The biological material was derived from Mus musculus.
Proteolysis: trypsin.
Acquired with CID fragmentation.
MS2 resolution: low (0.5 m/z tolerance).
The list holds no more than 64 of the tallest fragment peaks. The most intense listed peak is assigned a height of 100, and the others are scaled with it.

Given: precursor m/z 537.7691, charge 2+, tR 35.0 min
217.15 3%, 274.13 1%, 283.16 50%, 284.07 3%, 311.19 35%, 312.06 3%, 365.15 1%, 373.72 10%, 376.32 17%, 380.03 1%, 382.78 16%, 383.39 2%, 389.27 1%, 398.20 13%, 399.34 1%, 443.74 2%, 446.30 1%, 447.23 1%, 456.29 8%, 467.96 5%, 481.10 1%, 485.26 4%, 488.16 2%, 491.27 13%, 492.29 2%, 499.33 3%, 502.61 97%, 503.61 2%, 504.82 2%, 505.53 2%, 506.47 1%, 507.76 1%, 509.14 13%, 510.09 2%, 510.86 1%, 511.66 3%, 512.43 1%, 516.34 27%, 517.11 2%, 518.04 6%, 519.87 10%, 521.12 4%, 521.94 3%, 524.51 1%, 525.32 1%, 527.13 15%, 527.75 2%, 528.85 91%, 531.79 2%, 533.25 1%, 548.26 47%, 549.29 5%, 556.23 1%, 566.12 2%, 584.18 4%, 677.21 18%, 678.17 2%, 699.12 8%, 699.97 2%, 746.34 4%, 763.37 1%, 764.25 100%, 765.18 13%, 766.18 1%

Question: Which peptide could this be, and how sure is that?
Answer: YFSEGDK(+229.16)
Confidence: 99%
Next best: none found

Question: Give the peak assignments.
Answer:
764.25: y5
528.85: precursor-H2O²⁺
283.16: a2
548.26: y3
311.19: b2
677.21: y4
376.32: y1
382.78: y5²⁺
527.13: b4
765.18: y5+i
491.27: y2
398.20: b3
509.14: b4-H2O
373.72: y5-H2O²⁺
699.12: b6
456.29: y6²⁺
549.29: y3+i
746.34: y5-H2O
584.18: b5
566.12: b5-H2O
699.97: b6+i
678.17: y4+i
510.09: b4-H2O+i
492.29: y2+i
399.34: b3+i

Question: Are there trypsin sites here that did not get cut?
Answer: None present.